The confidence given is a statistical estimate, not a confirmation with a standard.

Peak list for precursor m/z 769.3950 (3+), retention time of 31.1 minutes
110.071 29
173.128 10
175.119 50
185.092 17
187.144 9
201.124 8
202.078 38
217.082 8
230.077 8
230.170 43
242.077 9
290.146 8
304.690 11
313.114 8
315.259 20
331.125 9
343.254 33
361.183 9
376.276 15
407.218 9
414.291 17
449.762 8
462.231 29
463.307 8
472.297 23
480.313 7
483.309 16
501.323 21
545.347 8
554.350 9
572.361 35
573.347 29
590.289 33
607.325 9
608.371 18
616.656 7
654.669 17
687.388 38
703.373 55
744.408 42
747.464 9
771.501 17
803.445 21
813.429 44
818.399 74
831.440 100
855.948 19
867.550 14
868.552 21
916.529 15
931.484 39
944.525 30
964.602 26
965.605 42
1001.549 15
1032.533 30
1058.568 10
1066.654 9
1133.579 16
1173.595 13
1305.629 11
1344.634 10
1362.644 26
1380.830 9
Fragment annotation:
831.440  b7
818.399  y7
703.373  y6
175.119  y1
813.429  b7-H2O
230.170  whole tag
744.408  b6
931.484  y8
687.388  b5
572.361  b4
590.289  y5
343.254  b1
1032.533  y9
944.525  b8
462.231  y4
1362.644  y13
501.323  b3
803.445  a7
315.259  a1
414.291  b2
1133.579  y10
483.309  b3-H2O
1001.549  b9
916.529  a8
1173.595  b11
1305.629  y12
173.128  internal-SI-CO
1344.634  y13-H2O
1058.568  b10
331.125  internal-SAN(+0.98)G
554.350  b4-H2O
361.183  y3
290.146  y2
201.124  internal-SI
217.082  internal-DT
230.077  internal-GGD
Matches:
1. (+229.16)-IASAN(+0.98)GSIGGDTTLDIQTADR (confidence 0.99)
Precursor mass error: +1.4 ppm
Intensity explained: 68%
Bond coverage: 20 of 20
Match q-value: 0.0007
Stretches of unproven order: none

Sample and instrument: The material is from Chryseobacterium sp. P567. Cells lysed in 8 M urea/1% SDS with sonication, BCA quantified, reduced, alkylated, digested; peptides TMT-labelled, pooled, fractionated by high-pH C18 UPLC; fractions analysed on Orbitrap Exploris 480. Conditions of this sample: strain: WX1; material: cells; time: 24 h; medium: doxycycline degradation medium. Digest: trypsin. Peptides were fragmented with HCD and the spectra were recorded on Orbitrap Exploris 480.